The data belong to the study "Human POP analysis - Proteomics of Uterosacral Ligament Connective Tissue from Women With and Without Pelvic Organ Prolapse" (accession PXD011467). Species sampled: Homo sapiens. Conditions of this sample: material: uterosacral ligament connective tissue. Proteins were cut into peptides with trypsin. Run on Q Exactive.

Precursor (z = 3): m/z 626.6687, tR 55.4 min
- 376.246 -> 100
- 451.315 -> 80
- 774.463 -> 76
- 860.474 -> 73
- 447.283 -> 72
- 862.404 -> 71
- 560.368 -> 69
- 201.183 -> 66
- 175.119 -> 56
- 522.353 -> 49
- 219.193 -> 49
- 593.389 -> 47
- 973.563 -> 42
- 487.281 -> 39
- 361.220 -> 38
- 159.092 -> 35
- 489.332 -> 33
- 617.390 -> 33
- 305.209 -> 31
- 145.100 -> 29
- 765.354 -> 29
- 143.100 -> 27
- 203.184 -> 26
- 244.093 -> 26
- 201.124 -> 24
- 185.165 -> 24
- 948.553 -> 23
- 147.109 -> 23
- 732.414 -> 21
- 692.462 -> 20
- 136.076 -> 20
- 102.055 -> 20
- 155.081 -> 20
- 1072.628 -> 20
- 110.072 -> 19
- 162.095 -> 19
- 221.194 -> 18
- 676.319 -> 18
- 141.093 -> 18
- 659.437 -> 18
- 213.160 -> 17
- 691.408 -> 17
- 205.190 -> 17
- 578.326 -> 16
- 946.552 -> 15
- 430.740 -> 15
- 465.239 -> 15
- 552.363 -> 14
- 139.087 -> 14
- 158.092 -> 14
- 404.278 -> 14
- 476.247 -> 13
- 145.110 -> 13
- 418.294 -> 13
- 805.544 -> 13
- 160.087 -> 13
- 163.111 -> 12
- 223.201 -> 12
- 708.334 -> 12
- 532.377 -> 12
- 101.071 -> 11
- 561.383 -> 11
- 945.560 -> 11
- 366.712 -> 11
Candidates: {"[+304.2054]-AALVDLEPGTMDSVR": "99%"}
Modified residues: an iTRAQ 8-plex tag on the N-terminus
Formula: C73[13C]7H136N21[15N]O27S
Matched intensity: 32%
Bond coverage: 11 of 14
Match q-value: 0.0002
Source protein: Tubulin beta-6 chain (TUBB6, Q9BUF5)
Position in protein: 63-77
Taxon: Homo sapiens
Neutral mass: 1876.984 Da
Residues whose order the peaks leave open: L6-E7, T10-M11, S13-V14
Peak annotations:
376.246  b1
774.463  b5
447.283  b2
862.404  y8
560.368  b3
175.119  y1
361.220  y3
765.354  y7
102.055  imm. E
659.437  b4
158.092  y1-NH3
476.247  y4
708.334  y6
532.377  a3
Likely also present: [+304.2054]-ALQDQLVLVAAK[+304.2054], charge 3, m/z 626.39; its peaks: y1 451.315, b2 489.332, y2 522.353, y3 593.389, b3 617.390, y4 692.462, b4 732.414, y5 805.544, b5 860.474, b6 973.563, b7 1072.628